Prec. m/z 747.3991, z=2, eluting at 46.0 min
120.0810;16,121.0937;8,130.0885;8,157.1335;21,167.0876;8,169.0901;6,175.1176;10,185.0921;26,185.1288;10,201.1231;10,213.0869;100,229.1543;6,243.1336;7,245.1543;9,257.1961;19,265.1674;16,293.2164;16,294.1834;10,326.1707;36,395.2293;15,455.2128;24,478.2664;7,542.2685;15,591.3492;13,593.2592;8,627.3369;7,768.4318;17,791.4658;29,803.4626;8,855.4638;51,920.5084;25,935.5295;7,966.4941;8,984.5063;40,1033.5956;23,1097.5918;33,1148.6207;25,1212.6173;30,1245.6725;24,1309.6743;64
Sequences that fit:
* LAPDLESLLM[+15.9949]TFK (prob. 99%)
Modifications: oxidation on M10
Chemical formula: C68H112N14O21S
Theoretical neutral mass: 1492.7847 Da
Mass error: -0.7 ppm
Cleavages seen: 9 of 12
Protein: YbaK/aminoacyl-tRNA synthetase-associated domain-containing protein (LOC112295266, A0A2K1J209)
Neutral mass: 1492.784 Da
Order not fixed by the main ion series: L1-A2, F12-K13
Identified fragments:
* 294.18 = y2
* 395.23 = y3
* 542.27 = y4
* 768.43 = y6
* 855.46 = y7
* 984.51 = y8
* 1097.59 = y9
* 1212.62 = y10
* 1309.67 = y11
* 185.13 = b2
* 130.09 = y1-NH3
* 478.27 = y4-CH4SO
* 591.35 = y5-CH4SO
* 791.47 = y7-CH4SO
* 920.51 = y8-CH4SO
* 966.49 = y8-H2O
* 1033.60 = y9-CH4SO
* 1148.62 = y10-CH4SO
* 1245.67 = y11-CH4SO
* 157.13 = a2
* 185.09 = internal PD-CO
* 201.12 = internal SL
* 213.09 = internal PD
* 243.13 = internal LE
* 326.17 = internal PDL
* 455.21 = internal PDLE
* 120.08 = imm(F)

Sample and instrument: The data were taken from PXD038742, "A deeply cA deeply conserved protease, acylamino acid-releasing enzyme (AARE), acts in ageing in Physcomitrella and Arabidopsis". The study examines the role of acylamino acid-releasing enzymes (AARE), proteases acting on oxidized proteins, in plant ageing in the moss Physcomitrella and in Arabidopsis. Proteomics here covers immunoprecipitations of Citrine-tagged PpAARE isoforms from Physcomitrella protonema to identify the tagged protein and its interaction partners, including other AARE isoforms. Experimental condition: organism: Physcomitrella patens. The peptides result from digestion with trypsin. The peptides were measured on Q Exactive.